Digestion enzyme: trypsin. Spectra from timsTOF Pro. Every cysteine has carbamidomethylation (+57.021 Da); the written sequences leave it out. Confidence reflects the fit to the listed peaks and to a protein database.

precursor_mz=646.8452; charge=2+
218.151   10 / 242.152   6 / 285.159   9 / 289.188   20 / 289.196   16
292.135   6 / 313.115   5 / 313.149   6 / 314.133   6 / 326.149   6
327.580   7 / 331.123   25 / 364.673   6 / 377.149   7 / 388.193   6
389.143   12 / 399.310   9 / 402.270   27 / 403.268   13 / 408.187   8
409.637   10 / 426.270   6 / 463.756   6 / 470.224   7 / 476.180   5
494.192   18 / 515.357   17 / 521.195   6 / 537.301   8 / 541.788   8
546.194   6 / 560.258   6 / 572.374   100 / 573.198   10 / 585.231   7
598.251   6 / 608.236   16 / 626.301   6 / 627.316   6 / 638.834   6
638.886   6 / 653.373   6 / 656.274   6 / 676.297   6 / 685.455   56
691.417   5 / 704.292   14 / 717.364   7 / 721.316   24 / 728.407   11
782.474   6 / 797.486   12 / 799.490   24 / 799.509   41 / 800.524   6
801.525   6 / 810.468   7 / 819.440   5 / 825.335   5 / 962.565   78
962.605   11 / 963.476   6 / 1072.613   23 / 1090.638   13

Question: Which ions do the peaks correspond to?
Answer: 572.374 (y6) | 962.565 (y9) | 685.455 (y7) | 799.509 (y8) | 402.270 (y4) | 331.123 (b3) | 721.316 (b6) | 289.188 (y3) | 494.192 (b4) | 515.357 (y5) | 608.236 (b5) | 704.292 (b6-NH3) | 1090.638 (y10) | 218.151 (y2) | 537.301 (y10-NH3++) | 782.474 (y8-NH3) | 313.115 (b3-H2O) | 476.180 (b4-H2O)

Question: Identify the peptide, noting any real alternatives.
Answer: DSQYNLGILAAK
Conf.: 99%

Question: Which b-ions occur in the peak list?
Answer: b3, b4, b5 and b6.

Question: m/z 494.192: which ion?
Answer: m/z 494.192 represents b4, namely the first 4 residues (DSQY), charge 1+.

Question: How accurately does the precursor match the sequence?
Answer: The calculated m/z equals 646.8459; accordingly, the error equals -1.1 ppm.